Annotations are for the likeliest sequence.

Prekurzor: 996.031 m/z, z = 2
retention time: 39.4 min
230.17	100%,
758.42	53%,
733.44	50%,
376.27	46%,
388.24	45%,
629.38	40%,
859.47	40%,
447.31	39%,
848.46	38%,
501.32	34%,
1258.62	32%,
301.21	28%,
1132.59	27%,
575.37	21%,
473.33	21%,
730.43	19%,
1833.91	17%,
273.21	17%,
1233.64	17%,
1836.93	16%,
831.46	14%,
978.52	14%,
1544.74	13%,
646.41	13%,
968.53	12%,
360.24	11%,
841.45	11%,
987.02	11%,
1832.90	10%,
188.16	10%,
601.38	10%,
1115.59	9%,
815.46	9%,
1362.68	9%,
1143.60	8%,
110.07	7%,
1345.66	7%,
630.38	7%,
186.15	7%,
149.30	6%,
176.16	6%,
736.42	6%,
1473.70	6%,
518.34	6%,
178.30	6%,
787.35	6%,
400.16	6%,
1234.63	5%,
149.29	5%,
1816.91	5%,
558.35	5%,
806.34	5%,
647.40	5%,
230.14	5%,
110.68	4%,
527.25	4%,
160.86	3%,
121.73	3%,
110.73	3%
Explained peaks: y1 +K(tmt) = 376.27, y2 +A = 447.31, y3 +Q = 575.37, y4 +A = 646.41, y5 +S = 733.44, y6 +D = 848.46, y8 +HF = 1132.59, y9 +T = 1233.64, y10 +E = 1362.68, b1 +(tmt)-A = 301.21, b2 +S = 388.24, b3 +L = 501.32, b4 +Q = 629.38, b5 +E = 758.42, b6 +T = 859.47, b8 +HF = 1143.60, b9 +D = 1258.62, b10 +S = 1345.66, b12 +AQ = 1544.74, y3-NH3 = 558.35, b6-H2O = 841.45, b7-H2O = 978.52, a1 = 273.21, a2 = 360.24, a3 = 473.33, a4 = 601.38, a5 = 730.43, prec-H2O++ = 987.02, internal HFD = 400.16, imm. H = 110.07, whole tag = 230.17
Proposed sequence: (tmt)-ASLQETHFDSAQAK(tmt)
Conf.: 0.99
Mods: a TMT 6/10/11-plex tag on the N-terminus and a TMT 6/10/11-plex tag on K14
Monoisotopic mass: 1990.0525 Da
Matched intensity: 80%
Cleavages seen: 12 of 13
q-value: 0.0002
Protein match: UBX domain-containing protein 7 (Ubxn7, Q6P5G6)
Species: Mus musculus
Order not shown by the fragments: H7-F8

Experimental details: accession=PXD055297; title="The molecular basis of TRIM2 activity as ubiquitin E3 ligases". Organisms in this study: Homo sapiens and Mus musculus. Sample conditions: method: TMT isobaric labelling, high pH reversed-phase fractionation, nanoLC-MS/MS DDA; fraction: fraction 10. Digestion: trypsin. The peptide ions were fragmented by HCD.